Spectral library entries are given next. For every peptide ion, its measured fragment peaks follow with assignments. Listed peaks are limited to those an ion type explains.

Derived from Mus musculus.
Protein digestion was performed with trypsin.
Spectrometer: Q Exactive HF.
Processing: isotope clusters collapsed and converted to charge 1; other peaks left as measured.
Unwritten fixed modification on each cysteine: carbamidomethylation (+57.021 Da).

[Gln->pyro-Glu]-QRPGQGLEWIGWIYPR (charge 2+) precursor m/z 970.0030
<peaks>
136.076 : 59 = immonium Y
159.091 : 39 = immonium W
175.119 : 66 = y1
255.145 : 38 = y2-NH3
268.140 : 59 = b2
272.172 : 35 = y2
418.207 : 18 = y3-NH3
435.233 : 21 = y3
791.417 : 32 = y6
849.414 : 19 = b8
1090.577 : 29 = y8
1205.598 : 29 = b11
1391.691 : 27 = b12
1504.758 : 30 = b13
1671.857 : 63 = y14
1938.991 : 999 = prec
</peaks>
Posterior probability: 99%

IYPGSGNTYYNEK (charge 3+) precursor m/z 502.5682
<peaks>
129.102 : 136 = y1-H2O
130.086 : 96 = y1-NH3
136.075 : 999 = immonium Y
147.112 : 134 = y1
249.158 : 330 = a2
258.143 : 84 = y2-H2O
276.153 : 64 = y2
277.153 : 67 = b2
299.132 : 76 = internal-PGSG
373.169 : 51 = y3-NH3
390.197 : 93 = y3
413.175 : 58 = internal-PGSGN
553.258 : 247 = y4
716.317 : 80 = y5
</peaks>
Posterior probability: 99%